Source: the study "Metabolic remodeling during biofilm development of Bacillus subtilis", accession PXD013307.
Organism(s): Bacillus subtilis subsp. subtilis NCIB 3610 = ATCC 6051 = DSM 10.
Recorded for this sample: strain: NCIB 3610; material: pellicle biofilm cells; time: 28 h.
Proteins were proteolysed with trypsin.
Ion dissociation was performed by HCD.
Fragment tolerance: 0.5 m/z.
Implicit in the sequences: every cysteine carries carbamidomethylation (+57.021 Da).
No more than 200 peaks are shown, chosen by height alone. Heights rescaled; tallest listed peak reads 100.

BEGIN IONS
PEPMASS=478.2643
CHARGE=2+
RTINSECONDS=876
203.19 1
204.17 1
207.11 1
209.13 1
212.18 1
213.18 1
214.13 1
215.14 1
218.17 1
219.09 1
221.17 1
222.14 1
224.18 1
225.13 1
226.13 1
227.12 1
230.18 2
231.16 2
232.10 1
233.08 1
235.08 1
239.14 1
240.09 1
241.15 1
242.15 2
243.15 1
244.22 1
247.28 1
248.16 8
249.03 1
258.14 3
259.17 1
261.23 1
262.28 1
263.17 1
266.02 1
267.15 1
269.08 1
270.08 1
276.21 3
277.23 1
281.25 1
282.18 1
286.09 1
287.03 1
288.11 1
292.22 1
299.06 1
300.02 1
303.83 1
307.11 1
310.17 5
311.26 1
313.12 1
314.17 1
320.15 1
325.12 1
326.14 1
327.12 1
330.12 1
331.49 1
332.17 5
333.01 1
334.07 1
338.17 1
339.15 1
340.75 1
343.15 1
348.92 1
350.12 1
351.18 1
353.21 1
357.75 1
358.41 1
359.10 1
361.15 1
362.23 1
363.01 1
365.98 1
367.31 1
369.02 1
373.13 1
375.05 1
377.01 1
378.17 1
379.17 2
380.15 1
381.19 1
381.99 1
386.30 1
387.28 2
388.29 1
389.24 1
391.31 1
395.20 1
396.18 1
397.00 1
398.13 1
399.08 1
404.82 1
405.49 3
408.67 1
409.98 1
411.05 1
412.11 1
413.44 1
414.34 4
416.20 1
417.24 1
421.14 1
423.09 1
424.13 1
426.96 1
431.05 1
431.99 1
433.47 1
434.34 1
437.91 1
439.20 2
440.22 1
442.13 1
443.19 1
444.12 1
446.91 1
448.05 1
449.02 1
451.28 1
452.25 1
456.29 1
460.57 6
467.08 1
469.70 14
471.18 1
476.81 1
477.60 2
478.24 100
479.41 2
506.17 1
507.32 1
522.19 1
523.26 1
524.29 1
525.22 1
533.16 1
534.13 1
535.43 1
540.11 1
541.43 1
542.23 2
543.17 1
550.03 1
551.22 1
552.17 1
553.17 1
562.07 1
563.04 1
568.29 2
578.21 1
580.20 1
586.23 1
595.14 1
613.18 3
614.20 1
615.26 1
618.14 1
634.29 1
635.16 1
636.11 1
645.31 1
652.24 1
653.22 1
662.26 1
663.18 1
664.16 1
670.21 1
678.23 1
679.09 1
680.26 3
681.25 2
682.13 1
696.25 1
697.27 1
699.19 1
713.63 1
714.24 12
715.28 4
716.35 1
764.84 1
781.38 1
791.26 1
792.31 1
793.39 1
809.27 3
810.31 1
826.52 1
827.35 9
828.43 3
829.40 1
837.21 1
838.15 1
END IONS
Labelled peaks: 276.21: y2+ +EK; 542.23: y4+ +HE; 613.18: y5+ +A; 714.24: y6+ +T; 827.35: y7+ +L; 242.15: b2+ +KL; 343.15: b3+ +T; 551.22: b5+ +AH; 680.26: b6+ +E; 809.27: b7+ +E; 258.14: y2-H2O+; 696.25: y6-H2O+; 224.18: b2-H2O+; 225.13: b2-NH3+; 326.14: b3-NH3+; 662.26: b6-H2O+; 792.31: b7-NH3+; 214.13: a2+; 543.17: y4+ isotope; 614.20: y5+ isotope; 697.27: y6-H2O+ isotope; 715.28: y6+ isotope; 793.39: b7-NH3+ isotope; 810.31: b7+ isotope; 828.43: y7+ isotope
Possible peptides: {"KLTAHEEK": 0.99}
PTMs: none | Chemical formula: C41H70N12O14 | Calculated monoisotopic mass: 954.5134 Da | Matched intensity: 21% | Bonds covered: 7 of 7 | Protein: Putative ABC transporter substrate-binding lipoprotein YhfQ (yhfQ, C0SP94) | Residues: 169-176 | Organism: Bacillus subtilis | Observed mass: 954.514 Da | Order taken from the database: none